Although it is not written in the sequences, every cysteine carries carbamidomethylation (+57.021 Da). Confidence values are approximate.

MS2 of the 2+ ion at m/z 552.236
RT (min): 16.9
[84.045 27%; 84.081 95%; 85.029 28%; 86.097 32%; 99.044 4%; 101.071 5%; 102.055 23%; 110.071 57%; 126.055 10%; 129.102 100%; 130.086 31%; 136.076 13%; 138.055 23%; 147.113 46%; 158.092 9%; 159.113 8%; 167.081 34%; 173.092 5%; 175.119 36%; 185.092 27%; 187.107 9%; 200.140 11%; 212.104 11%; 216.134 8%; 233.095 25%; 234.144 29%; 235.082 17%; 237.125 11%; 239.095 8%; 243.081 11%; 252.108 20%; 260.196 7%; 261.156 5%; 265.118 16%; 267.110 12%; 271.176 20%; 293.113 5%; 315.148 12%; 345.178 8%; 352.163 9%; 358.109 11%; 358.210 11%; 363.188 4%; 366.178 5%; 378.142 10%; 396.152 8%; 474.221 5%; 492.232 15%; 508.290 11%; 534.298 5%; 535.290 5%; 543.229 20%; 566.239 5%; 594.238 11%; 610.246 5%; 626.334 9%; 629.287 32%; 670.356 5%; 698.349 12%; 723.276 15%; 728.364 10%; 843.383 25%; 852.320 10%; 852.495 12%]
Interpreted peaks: {"y1": 147.113, "y2": 234.144, "y3": 363.188, "y4": 492.232, "y5": 629.287, "y5++": 315.148, "y6": 728.364, "y7": 843.383, "y1-H2O": 129.102, "y1-NH3": 130.086, "y2-H2O": 216.134, "y3-H2O": 345.178, "y4-H2O": 474.221, "b2-H2O": 243.081, "b3-H2O": 358.109, "b5-H2O": 594.238, "b6-H2O": 723.276, "b7-H2O": 852.320, "a1": 102.055, "a2": 233.095, "p-H2O++": 543.229, "internal DVH": 352.163, "internal VHE": 366.178, "internal HEE-H2O": 378.142, "internal HEE": 396.152, "immonium E-H2O": 84.045, "immonium K-NH3": 84.081, "immonium H": 110.071}
Putative peptide: EMDVHEESK
Match probability: 0.99
Explained intensity: 59% | Bonds covered: 7 of 8 | Protein's organism: Mytilus edulis | Measured neutral mass: 1102.457 Da | Residues whose order the peaks leave open: E1-M2

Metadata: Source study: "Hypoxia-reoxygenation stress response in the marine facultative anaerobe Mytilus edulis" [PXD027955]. Taxonomy: Mytilus edulis. Sample details: material: digestive gland mitochondria; extract: phosphoprotein enrichment; treatment: hypoxia-reoxygenation (10 min anoxia, 15 min reoxygenation). The peptides result from digestion with trypsin. The instrument in this experiment was Q Exactive.